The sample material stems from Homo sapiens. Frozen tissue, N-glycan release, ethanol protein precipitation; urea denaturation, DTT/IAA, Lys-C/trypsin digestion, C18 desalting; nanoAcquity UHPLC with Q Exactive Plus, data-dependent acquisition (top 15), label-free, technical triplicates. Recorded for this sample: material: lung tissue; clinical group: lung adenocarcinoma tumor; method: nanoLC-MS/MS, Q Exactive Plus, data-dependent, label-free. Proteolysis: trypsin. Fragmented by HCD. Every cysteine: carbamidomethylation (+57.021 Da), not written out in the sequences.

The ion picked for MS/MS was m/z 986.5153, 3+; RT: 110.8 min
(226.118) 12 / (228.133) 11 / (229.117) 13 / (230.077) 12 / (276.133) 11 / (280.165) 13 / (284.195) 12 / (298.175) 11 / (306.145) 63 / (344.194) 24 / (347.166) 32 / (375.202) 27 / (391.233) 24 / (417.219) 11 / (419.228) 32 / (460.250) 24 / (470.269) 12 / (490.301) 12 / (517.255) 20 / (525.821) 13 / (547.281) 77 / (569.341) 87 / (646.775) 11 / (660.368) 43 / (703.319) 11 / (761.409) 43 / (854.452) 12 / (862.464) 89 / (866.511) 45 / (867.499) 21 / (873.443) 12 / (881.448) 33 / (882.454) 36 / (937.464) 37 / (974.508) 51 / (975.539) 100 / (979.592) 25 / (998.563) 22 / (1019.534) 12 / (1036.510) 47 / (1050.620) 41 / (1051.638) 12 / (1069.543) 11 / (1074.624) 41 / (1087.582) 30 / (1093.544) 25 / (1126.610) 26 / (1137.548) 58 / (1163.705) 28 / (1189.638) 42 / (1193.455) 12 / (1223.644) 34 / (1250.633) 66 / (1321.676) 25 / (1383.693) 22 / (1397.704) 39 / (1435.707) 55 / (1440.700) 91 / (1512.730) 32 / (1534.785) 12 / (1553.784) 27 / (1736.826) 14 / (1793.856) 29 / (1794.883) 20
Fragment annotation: 975.539 is y9, 862.464 is y8, 569.341 is b5, 547.281 is y5, 1435.707 is y13, 866.511 is b8, 761.409 is y7, 660.368 is y6, 1189.638 is y11, 1074.624 is y10, 1050.620 is b10, 347.166 is y3, 1793.856 is y17, 1163.705 is b11, 979.592 is b9, 460.250 is y4, 1736.826 is y16, 280.165 is internal VPT-H2O, 525.821 is b10++, 1534.785 is y14, 490.301 is b9++, 470.269 is b4, 284.195 is internal VLA, 298.175 is internal VPT
Candidates:
  KQNVVPTVLALGSDVDMDVLTTLSLGDR picked at isotope +1 [probable, 90%]
PTMs: none | Calculated mass: 2955.5587 Da | Matched intensity: 45% | Cleavages seen: 18 of 27 | Organism: Homo sapiens | Residues the ladder does not order: K1-V4, P6-V8, S13-D14, D16-M17, G26-R28